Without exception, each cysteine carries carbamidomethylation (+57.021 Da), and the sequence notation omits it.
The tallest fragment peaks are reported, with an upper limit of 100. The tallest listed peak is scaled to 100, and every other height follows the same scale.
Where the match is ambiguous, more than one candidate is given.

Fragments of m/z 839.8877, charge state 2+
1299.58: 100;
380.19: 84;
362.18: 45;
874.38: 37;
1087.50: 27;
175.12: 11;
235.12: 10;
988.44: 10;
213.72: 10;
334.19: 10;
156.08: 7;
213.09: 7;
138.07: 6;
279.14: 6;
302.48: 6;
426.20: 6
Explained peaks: 1299.58 (y12) | 380.19 (b3) | 362.18 (b3-H2O) | 874.38 (y8) | 1087.50 (y10) | 175.12 (y1) | 235.12 (HP internal) | 988.44 (y9) | 213.09 (PD internal) | 426.20 (PDVN internal)
Rank 1: ELHPDVNPGEEASER
Est. probability: 0.90
PTMs: none
Chemical formula: C69H107N21O28
Calculated mass: 1677.7594 Da
Precursor error: +0.8 ppm
Matched intensity: 88%
Backbone bonds with an ion: 5 of 14
Neutral mass: 1677.761 Da

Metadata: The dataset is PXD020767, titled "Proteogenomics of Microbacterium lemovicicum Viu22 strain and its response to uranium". The sample was prepared from Microbacterium sp. LEw-1055. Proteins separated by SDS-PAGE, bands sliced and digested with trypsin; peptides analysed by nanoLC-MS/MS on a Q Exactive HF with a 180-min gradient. Recorded for this sample: strain: Viu22. The peptides come from proteins digested with trypsin. Recorded on Q Exactive HF.